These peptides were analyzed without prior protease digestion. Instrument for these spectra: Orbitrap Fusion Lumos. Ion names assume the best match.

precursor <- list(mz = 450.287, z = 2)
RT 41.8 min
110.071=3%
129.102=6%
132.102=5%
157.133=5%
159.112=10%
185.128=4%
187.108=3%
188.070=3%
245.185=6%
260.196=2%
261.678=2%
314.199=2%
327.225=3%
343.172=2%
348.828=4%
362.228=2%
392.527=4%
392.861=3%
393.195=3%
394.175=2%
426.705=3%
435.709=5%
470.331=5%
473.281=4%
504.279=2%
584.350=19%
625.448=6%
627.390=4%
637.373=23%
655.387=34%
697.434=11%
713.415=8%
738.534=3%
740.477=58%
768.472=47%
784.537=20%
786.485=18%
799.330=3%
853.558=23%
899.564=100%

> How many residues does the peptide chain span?
A total of 8 residues.

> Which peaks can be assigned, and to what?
{"132.102": "y1", "245.185": "y2", "343.172": "b3", "584.350": "b5", "627.390": "a6", "637.373": "b6-H2O", "655.387": "b6", "740.477": "a7", "768.472": "b7", "784.537": "y7", "899.564": "precursor"}

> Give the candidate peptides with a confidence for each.
1. DARLKALI (very high)

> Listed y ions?
y1, y2 and y7.